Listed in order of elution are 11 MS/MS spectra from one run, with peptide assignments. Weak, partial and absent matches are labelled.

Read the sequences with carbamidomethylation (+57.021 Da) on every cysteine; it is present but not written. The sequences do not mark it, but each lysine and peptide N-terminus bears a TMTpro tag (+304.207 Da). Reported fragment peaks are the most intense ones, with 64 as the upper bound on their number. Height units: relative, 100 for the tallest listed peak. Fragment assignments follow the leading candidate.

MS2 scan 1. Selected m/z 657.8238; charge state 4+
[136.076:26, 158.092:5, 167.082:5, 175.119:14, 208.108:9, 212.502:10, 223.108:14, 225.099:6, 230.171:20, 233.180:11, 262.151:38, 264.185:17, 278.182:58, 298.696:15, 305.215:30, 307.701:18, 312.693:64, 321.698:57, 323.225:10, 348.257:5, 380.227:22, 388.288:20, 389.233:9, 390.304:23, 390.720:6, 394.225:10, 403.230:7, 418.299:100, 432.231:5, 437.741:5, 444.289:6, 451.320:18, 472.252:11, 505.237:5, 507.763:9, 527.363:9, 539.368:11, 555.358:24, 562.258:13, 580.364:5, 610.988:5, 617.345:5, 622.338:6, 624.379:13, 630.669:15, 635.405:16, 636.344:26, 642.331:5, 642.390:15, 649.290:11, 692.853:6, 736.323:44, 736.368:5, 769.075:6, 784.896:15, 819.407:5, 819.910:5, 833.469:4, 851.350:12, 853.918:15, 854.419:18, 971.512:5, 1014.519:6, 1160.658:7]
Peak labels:
y(1)+ +R: 175.119
y(2)+ +S: 262.151
y(5)+ +GGE: 505.237
y(6)+ +G: 562.258
y(7)+ +S: 649.290
y(8)+ +S: 736.323
y(9)+ +N[Deamidated]: 851.350
y(10)++ +K: 642.331
y(11)++ +T: 692.853
y(12)++ +S: 736.368
y(13)++ +P: 784.896
b(1)+ +L: 418.299
b(2)+ +H: 555.358
b(2)++: 278.182
b(3)+ +S: 642.390
b(3)++: 321.698
b(4)++ +Y: 403.230
y(1)-NH3+: 158.092
y(14)-H2O++: 819.407
b(3)-H2O+: 624.379
b(3)-H2O++: 312.693
b(4)-H2O++: 394.225
b(5)-H3PO4++: 437.741
a(1)+: 390.304
a(2)+: 527.363
HS internal: 225.099
PSTKN[Deamidated] internal: 833.469
Y immonium: 136.076
tag ion: 305.215
y(14)-H2O++ isotope: 819.910
Assignment: LHSYS[Phospho]SPSTKN[Deamidated]SSGGGESR isolated at M+1 (0.90)
Protein: RNA-binding protein 15 (Rbm15, Q0VBL3)
Position in protein: 122-140
Protein's organism: Mus musculus

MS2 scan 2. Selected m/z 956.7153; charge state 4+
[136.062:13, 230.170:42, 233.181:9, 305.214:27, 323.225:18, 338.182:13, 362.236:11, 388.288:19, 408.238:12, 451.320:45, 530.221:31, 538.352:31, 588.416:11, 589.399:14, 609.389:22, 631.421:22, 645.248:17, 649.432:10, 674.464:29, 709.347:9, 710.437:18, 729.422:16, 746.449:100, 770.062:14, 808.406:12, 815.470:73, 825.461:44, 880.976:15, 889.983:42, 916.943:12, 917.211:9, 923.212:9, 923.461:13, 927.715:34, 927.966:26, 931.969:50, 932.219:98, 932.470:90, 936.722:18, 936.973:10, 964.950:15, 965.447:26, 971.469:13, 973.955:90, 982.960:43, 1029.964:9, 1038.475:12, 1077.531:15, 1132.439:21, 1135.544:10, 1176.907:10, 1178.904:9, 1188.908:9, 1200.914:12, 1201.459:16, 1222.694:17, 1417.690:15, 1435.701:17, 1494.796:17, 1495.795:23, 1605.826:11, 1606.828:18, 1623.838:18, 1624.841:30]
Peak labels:
y(1)+ +K: 451.320
y(2)+ +S: 538.352
y(3)+ +A: 609.389
y(4)+ +T: 710.437
y(9)+: 1222.694
y(13)++: 825.461
y(14)++ +E: 889.983
y(18)+++: 770.062
y(19)+++ +D: 808.406
b(1)+ +G: 362.236
b(3)+ +LR: 631.421
b(4)+ +D: 746.449
b(25)+++: 1038.475
y(14)-H2O++: 880.976
b(4)-NH3+: 729.422
b(5)-H3PO4+: 815.470
b(5)-H3PO4++: 408.238
b(11)-H3PO4+: 1417.690
b(11)-H3PO4++: 709.347
b(15)-H3PO4++: 973.955
precursor-H3PO4++++: 931.969
EDRE internal: 530.221
tag ion: 305.214
precursor-H3PO4++++ isotope: 932.219
precursor-H3PO4++++ 2nd isotope: 932.470
Assignment: GLRDS[Phospho]PSSSEDREEDEPSSRPVTSQTASK isolated at M+1 (0.98)
Protein: Torsin-1A-interacting protein 1 (Tor1aip1, Q921T2)
Position in protein: 147-175
Protein's organism: Mus musculus

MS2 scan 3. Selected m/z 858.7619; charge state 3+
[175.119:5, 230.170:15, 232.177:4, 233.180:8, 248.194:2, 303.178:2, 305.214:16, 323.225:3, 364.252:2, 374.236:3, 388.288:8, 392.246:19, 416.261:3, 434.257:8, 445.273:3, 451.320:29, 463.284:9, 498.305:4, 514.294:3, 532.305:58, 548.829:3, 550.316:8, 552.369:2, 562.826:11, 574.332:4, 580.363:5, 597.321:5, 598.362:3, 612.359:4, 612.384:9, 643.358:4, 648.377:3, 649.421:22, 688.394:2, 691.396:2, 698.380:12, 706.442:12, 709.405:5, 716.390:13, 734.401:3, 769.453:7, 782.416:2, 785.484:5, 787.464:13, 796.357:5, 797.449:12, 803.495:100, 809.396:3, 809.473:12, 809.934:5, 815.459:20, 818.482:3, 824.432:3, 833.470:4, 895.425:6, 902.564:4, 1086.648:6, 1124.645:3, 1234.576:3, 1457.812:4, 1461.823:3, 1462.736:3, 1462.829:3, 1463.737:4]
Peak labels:
y(1)+ +K: 451.320
y(2)+ +E: 580.363
y(3)+ +E: 709.405
y(4)+ +D: 824.432
b(3)++ +KEE: 498.305
b(4)+ +E: 1124.645
b(4)++: 562.826
b(5)++ +V: 612.359
y(3)-H2O+: 691.396
tag ion: 305.214
Assignment: KEEEVTS[Phospho]EEDEEK isolated at M+1 (0.55) / KEEEVT[Phospho]SEEDEEK isolated at M+1 (0.35)
The doubt is over which residue is modified.
Protein: DNA-directed RNA polymerase III subunit RPC7-like (Polr3gl, Q8R0C0)
Position in protein: 157-169
Protein's organism: Mus musculus

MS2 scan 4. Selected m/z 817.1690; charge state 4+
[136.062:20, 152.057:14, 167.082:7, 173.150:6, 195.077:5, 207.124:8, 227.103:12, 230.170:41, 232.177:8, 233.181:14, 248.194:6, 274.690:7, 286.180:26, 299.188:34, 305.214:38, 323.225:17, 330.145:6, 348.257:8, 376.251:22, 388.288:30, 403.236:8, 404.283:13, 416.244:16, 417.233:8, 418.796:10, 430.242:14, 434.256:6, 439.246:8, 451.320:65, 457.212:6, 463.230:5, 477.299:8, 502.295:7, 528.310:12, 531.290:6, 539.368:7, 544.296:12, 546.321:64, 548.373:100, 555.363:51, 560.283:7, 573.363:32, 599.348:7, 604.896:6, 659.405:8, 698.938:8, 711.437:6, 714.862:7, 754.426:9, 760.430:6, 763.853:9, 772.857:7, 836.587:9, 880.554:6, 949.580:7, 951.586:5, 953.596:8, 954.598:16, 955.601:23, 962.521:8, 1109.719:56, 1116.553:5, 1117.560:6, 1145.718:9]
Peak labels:
y(1)+ +K: 451.320
y(4)+ +PEK: 1109.719
y(4)++: 555.363
y(5)++ +V: 604.896
y(7)++ +ST: 698.938
b(1)+ +A: 376.251
b(2)+ +T: 477.299
b(3)-H3PO4+: 546.321
b(6)-H3PO4++: 439.246
b(12)-H3PO4++: 772.857
a(1)+: 348.257
PHLD internal: 463.230
PPHLD internal: 560.283
PEK internal: 659.405
tag ion: 305.214
Assignment: ATS[Phospho]PPHLDGTS[Phospho]NPESTVPEKK isolated at M+1 (0.55) / ATS[Phospho]PPHLDGT[Phospho]SNPESTVPEKK isolated at M+1 (0.35)
The doubt is over which residue is modified.
Protein: Protein PML (Pml, Q60953)
Position in protein: 526-546
Protein's organism: Mus musculus

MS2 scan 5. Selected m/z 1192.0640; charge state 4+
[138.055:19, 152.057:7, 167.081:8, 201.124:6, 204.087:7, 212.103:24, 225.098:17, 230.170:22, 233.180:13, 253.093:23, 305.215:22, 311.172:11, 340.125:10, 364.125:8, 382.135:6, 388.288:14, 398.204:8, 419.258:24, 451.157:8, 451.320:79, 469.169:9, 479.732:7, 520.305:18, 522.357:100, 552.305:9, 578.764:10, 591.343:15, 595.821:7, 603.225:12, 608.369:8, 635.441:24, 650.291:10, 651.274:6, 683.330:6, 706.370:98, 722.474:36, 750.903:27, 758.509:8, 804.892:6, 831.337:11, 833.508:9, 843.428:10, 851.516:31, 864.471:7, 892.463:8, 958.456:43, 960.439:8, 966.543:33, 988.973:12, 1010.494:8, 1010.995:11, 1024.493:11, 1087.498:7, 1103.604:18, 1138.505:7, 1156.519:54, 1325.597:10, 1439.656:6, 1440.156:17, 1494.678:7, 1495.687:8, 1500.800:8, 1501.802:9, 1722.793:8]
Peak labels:
y(1)+ +K: 451.320
y(2)+ +A: 522.357
y(3)+ +I: 635.441
y(4)+ +S: 722.474
y(5)+ +E: 851.516
y(6)+ +D: 966.543
y(7)+ +H: 1103.604
y(7)++: 552.305
y(8)++ +S: 595.821
y(11)+ +PNV: 1500.800
y(11)++: 750.903
b(1)+ +N: 419.258
b(2)+ +T: 520.305
b(3)+ +A: 591.343
b(4)+ +D: 706.370
b(5)+ +H: 843.428
b(6)+ +D: 958.456
b(6)++: 479.732
b(7)+ +E: 1087.498
y(5)-H2O+: 833.508
b(8)-H3PO4+: 1156.519
b(8)-H3PO4++: 578.764
b(16)-H3PO4++: 988.973
b(17)-H3PO4++: 1024.493
b(23)-H3PO4++: 1325.597
b(25)-H3PO4++: 1439.656
IS internal: 201.124
PN internal: 212.103
SH internal: 225.098
DH internal: 253.093
PNV internal: 311.172
SHD internal: 340.125
HDE-H2O internal: 364.125
HDE internal: 382.135
SPNV internal: 398.204
SHDE internal: 469.169
PSSESD internal: 603.225
PNVSHD internal: 650.291
tag ion: 305.215
b(25)-H3PO4++ isotope: 1440.156
y(11)+ isotope: 1501.802
Assignment: NTADHDES[Phospho]PPRTPTGNAPSSESDIDISSPNVSHDESIAK isolated at M+2 (0.95)
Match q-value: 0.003
Protein: Histone acetyltransferase KAT7 (Kat7, Q5SVQ0)
Position in protein: 119-157
Protein's organism: Mus musculus

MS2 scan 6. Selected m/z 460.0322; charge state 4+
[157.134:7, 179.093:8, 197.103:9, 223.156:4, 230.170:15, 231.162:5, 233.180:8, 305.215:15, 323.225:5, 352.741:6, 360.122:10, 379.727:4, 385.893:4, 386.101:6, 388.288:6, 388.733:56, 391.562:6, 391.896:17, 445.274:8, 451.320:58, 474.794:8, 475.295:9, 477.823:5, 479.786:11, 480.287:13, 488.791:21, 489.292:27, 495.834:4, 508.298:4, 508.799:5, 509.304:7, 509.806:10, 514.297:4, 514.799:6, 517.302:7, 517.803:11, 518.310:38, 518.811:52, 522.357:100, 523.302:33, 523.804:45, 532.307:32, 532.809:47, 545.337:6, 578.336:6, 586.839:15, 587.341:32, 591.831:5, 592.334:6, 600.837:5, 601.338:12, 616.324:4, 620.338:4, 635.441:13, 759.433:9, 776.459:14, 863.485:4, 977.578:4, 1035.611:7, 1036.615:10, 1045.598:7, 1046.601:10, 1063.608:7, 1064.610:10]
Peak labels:
y(1)+ +K: 451.320
y(2)+ +A: 522.357
y(3)+ +L: 635.441
b(1)++ +R: 231.162
b(4)+ +TVD: 776.459
b(4)++: 388.733
b(5)++ +L: 445.274
b(6)++ +S: 488.791
b(7)+ +S: 1063.608
b(7)++: 532.307
b(8)++ +H: 600.837
b(2)-NH3+: 545.337
b(4)-NH3+: 759.433
b(4)-H2O++: 379.727
b(6)-H2O++: 479.786
b(7)-H2O+: 1045.598
b(7)-H2O++: 523.302
b(8)-H2O++: 591.831
a(7)+: 1035.611
tag ion: 305.215
b(6)-H2O++ isotope: 480.287
b(6)++ isotope: 489.292
b(7)-H2O++ isotope: 523.804
b(7)++ isotope: 532.809
b(8)-H2O++ isotope: 592.334
b(8)++ isotope: 601.338
a(7)+ isotope: 1036.615
b(7)-H2O+ isotope: 1046.601
b(7)+ isotope: 1064.610
Assignment: RTVDLSSHLAK isolated at M+2 (0.99)
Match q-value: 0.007
Protein: Dolichyl-diphosphooligosaccharide--protein glycosyltransferase subunit 1 (Rpn1, Q91YQ5)
Position in protein: 39-49
Protein's organism: Mus musculus

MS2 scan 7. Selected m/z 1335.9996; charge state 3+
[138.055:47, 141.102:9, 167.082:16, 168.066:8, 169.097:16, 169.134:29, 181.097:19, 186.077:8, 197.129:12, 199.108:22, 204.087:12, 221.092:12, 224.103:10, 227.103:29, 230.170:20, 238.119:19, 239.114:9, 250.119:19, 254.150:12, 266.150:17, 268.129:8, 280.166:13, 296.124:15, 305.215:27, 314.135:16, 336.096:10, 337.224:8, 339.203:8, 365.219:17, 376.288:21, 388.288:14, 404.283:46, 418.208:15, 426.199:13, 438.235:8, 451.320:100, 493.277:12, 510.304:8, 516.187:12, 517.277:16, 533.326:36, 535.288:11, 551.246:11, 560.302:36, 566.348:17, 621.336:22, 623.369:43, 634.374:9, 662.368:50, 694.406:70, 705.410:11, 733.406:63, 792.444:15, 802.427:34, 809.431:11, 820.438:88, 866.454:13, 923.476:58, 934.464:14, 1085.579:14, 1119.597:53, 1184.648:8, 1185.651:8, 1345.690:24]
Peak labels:
y(1)+ +K: 451.320
y(2)+ +D: 566.348
y(3)+ +G: 623.369
y(4)+ +A: 694.406
y(5)+ +D: 809.431
y(6)+ +G: 866.454
y(7)+ +G: 923.476
y(9)+ +PV: 1119.597
y(9)++: 560.302
y(11)+ +PE: 1345.690
b(1)+ +V: 404.283
b(2)+ +E: 533.326
b(3)+ +E: 662.368
b(4)+ +A: 733.406
b(5)+ +S: 820.438
b(8)+ +PPA: 1085.579
b(9)+ +V: 1184.648
b(5)-H2O+: 802.427
a(1)+: 376.288
a(3)+: 634.374
a(4)+: 705.410
a(5)+: 792.444
PA-CO internal: 141.102
PA internal: 169.097
PV-CO internal: 169.134
PT-H2O internal: 181.097
PV internal: 197.129
PT internal: 199.108
PE internal: 227.103
PVG internal: 254.150
PPA internal: 266.150
PTD-H2O internal: 296.124
PTD internal: 314.135
PAS[Phospho] internal: 336.096
PPAV internal: 365.219
PVGGD internal: 426.199
PPAVQ internal: 493.277
PPAVQQ internal: 621.336
tag ion: 305.215
b(9)+ isotope: 1185.651
Assignment: VEEASPPAVQQPTDPAS[Phospho]PTVATTPEPVGGDAGDK isolated at M+2 (0.40) / VEEASPPAVQQPTDPASPTVATT[Phospho]PEPVGGDAGDK isolated at M+2 (0.25) / VEEASPPAVQQPT[Phospho]DPASPTVATTPEPVGGDAGDK isolated at M+2 (0.10) / VEEASPPAVQQPTDPASPT[Phospho]VATTPEPVGGDAGDK isolated at M+2 (0.05) / other (0.20)
The doubt is over which residue is modified.
Protein: DNA (cytosine-5)-methyltransferase 3A (Dnmt3a, O88508)
Position in protein: 235-268
Protein's organism: Mus musculus

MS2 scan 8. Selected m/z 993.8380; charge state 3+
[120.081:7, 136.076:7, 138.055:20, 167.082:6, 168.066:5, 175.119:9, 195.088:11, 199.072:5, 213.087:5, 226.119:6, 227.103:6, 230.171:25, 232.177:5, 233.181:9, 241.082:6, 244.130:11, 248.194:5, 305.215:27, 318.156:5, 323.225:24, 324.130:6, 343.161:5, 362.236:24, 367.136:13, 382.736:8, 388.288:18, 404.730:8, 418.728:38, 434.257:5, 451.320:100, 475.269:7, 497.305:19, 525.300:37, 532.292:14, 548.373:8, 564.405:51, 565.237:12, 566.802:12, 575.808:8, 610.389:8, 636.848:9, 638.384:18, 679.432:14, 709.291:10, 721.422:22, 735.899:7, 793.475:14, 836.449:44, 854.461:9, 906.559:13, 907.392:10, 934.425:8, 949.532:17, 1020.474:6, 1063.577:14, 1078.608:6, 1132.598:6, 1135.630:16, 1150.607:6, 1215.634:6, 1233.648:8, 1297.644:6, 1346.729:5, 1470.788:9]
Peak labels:
y(1)+ +K: 451.320
y(2)+ +I: 564.405
y(3)+ +D: 679.432
y(4)+ +N: 793.475
y(5)+ +I: 906.559
y(7)+ +GD: 1078.608
y(8)+ +G: 1135.630
y(9)++ +H: 636.848
y(11)+ +PT: 1470.788
y(11)++: 735.899
b(1)+ +G: 362.236
b(2)+ +Y: 525.300
b(3)+ +L: 638.384
b(5)+ +T[Phospho]D: 934.425
b(4)-H3PO4+: 721.422
b(5)-H3PO4+: 836.449
b(6)-H3PO4+: 949.532
b(7)-H3PO4+: 1063.577
b(8)-H3PO4+: 1150.607
b(9)-H3PO4+: 1297.644
a(2)+: 497.305
a(3)+: 610.389
HG internal: 195.088
DLN internal: 343.161
HGGD internal: 367.136
PTHGGD internal: 565.237
Y immonium: 136.076
tag ion: 305.215
Assignment: GYLT[Phospho]DLNSM[Oxidation]IPTHGGDINDIK isolated at M+1 (0.99)
Protein: Pre-mRNA-processing factor 6 (Prpf6, Q91YR7)
Position in protein: 272-292
Protein's organism: Mus musculus

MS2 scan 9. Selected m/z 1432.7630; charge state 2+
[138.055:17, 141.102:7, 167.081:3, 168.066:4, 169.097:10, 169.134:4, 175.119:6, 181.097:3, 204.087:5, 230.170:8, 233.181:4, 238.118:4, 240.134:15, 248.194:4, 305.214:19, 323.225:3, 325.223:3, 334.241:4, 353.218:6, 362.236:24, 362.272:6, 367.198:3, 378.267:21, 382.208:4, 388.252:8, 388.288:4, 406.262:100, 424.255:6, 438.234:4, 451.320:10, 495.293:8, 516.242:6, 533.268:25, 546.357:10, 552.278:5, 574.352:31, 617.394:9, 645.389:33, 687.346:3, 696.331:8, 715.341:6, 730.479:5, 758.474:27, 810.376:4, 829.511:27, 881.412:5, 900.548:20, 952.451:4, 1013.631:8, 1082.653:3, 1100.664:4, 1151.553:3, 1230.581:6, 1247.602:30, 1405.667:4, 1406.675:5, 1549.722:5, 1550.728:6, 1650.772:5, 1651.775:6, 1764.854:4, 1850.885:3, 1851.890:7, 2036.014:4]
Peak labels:
y(1)+ +R: 175.119
y(5)+: 533.268
y(6)+ +Y: 696.331
y(7)+ +N: 810.376
y(8)+ +A: 881.412
y(9)+ +A: 952.451
y(12)+ +PPT: 1247.602
y(14)+ +GT: 1405.667
y(16)+ +GS: 1549.722
y(17)+ +T: 1650.772
y(19)+ +SL: 1850.885
b(1)+ +T: 406.262
b(3)+ +PA: 574.352
b(4)+ +A: 645.389
b(5)+ +L: 758.474
b(6)+ +A: 829.511
b(7)+ +A: 900.548
b(8)+ +L: 1013.631
b(9)+ +S: 1100.664
y(5)-NH3+: 516.242
y(12)-NH3+: 1230.581
b(9)-H2O+: 1082.653
a(1)+: 378.267
a(3)+: 546.357
a(4)+: 617.394
a(5)+: 730.479
PA-CO internal: 141.102
PA internal: 169.097
PAA internal: 240.134
PAAL internal: 353.218
PPTA internal: 367.198
PAALA internal: 424.255
PPTAA internal: 438.234
PAALAA internal: 495.293
PPTAAN internal: 552.278
tag ion: 305.214
y(14)+ isotope: 1406.675
y(16)+ isotope: 1550.728
y(17)+ isotope: 1651.775
y(19)+ isotope: 1851.890
Assignment: TPAALAALSLTGSGTPPTAANYPSSSR isolated at M+1 (0.99)
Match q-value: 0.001
Protein: Serine/arginine repetitive matrix protein 2 (Srrm2, Q8BTI8)
Position in protein: 2254-2280
Protein's organism: Mus musculus

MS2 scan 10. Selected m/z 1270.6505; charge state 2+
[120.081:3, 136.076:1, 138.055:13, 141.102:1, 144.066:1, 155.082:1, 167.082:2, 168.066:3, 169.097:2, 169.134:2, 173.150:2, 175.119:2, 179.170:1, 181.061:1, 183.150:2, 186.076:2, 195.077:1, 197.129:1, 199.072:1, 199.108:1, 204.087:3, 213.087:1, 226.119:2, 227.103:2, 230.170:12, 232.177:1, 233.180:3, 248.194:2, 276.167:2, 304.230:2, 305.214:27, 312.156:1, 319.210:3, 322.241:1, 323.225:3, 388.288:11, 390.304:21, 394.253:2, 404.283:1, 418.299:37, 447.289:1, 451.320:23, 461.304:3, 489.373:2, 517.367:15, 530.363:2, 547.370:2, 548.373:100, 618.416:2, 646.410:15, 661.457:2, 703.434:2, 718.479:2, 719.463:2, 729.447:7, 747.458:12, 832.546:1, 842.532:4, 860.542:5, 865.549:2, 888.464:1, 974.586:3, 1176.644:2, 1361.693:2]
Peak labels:
y(1)+ +K: 451.320
y(2)+ +P: 548.373
y(3)+ +I: 661.457
y(4)+ +G: 718.479
y(5)+ +F: 865.549
b(1)+ +I: 418.299
b(2)+ +V: 517.367
b(3)+ +E: 646.410
b(4)+ +T: 747.458
b(5)+ +I: 860.542
b(6)+ +N: 974.586
b(8)+ +SD: 1176.644
y(2)-H2O+: 530.363
b(4)-H2O+: 729.447
b(5)-H2O+: 842.532
a(1)+: 390.304
a(2)+: 489.373
a(3)+: 618.416
a(4)+: 719.463
a(5)+: 832.546
F immonium: 120.081
tag ion: 305.214
Assignment: IVETINSDS[Phospho]DSEFGIPK isolated at M+1 (0.55) / IVETINSDSDS[Phospho]EFGIPK isolated at M+1 (0.40)
The doubt is over which residue is modified.
Protein: DNA topoisomerase 2-beta (Top2b, Q64511)
Position in protein: 1503-1519
Protein's organism: Mus musculus

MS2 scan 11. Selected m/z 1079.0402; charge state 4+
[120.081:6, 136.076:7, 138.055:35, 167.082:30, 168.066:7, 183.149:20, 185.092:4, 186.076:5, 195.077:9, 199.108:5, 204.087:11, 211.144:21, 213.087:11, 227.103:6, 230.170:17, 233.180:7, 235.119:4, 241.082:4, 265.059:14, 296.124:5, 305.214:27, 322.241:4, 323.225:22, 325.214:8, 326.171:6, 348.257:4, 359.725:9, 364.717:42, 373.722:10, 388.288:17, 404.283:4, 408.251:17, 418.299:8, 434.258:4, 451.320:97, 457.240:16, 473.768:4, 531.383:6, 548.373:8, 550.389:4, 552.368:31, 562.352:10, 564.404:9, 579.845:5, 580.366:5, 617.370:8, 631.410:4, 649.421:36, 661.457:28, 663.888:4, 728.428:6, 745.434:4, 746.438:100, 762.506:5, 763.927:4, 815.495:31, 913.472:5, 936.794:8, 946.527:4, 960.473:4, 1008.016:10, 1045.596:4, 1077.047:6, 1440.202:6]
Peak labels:
y(1)+ +K: 451.320
y(2)+ +T: 552.368
y(3)+ +P: 649.421
y(3)++: 325.214
y(5)+ +PS[Phospho]: 913.472
y(5)++: 457.240
b(1)+ +E: 434.258
b(5)+: 946.527
b(5)++: 473.768
b(6)+ +V: 1045.596
b(7)++ +L: 579.845
y(3)-H2O+: 631.410
y(4)-H3PO4++: 359.725
y(5)-H3PO4+: 815.495
y(5)-H3PO4++: 408.251
b(9)-H3PO4++: 663.888
b(11)-H3PO4++: 763.927
b(15)-H3PO4++: 1008.016
b(24)-H3PO4++: 1440.202
tag ion: 305.214
Assignment: ERVQEVLVS[Phospho]AEEETEHPGNSATEALPLVPS[Phospho]PTK isolated at M+1 (0.85) / other (0.15)
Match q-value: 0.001
Protein: Hemogen (Hemgn, Q9ERZ0)
Position in protein: 95-127
Protein's organism: Mus musculus

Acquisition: Source species: Mus musculus. The study looks for mechanisms of therapeutic escape in CRLF2-rearranged Ph-like acute lymphoblastic leukemia patient-derived xenografts treated in vivo with the JAK inhibitor ruxolitinib. Leukemia cells harvested at five treatment timepoints from two xenograft models were combined in one TMT16 phosphoproteomics pool. The pool was fractionated, and each run is one fraction. Sample conditions: run type: fraction series; material: leukemia cells from xenograft; health: CRLF2-rearranged Ph-like B-cell acute lymphoblastic leukemia; treatment: ruxolitinib in vivo; extract: TiO2 phosphopeptide enrichment; mixed channels: ruxolitinib 0, 3, 7, 28, 56 days in two xenograft models; fraction: 17. Digestion protease: trypsin. Acquisition: HCD on Q Exactive HF.